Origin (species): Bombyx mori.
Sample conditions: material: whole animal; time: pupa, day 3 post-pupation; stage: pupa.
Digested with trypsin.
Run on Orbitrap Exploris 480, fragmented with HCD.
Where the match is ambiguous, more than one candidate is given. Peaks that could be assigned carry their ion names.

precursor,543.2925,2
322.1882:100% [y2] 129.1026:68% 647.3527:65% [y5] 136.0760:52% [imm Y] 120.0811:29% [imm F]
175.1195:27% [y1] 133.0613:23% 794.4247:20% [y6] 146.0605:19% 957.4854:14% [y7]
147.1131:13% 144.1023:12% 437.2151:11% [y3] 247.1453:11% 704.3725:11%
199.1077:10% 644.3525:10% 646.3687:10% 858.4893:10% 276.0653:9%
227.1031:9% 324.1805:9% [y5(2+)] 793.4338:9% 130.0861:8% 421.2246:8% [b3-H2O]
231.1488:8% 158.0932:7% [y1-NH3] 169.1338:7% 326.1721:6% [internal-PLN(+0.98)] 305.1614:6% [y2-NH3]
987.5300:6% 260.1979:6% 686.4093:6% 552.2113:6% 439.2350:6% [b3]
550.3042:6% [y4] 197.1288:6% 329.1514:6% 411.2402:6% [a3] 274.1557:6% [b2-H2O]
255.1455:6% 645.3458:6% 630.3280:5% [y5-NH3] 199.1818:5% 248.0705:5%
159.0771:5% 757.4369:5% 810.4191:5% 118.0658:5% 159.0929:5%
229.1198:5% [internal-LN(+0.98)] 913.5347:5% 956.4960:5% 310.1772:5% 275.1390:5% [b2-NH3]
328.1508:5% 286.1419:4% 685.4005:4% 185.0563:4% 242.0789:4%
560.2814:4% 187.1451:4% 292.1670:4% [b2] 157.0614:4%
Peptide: KYFPLN(+0.98)FR
Chance of being right: 99%
Mods: deamidation on N6
Chemical formula: C54H76N12O12
Calculated mass: 1084.5706 Da
Precursor mass error: -0.1 ppm
Explained intensity: 51%
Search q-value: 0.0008
Precursor neutral mass: 1084.570 Da
Order not fixed by the main ion series: none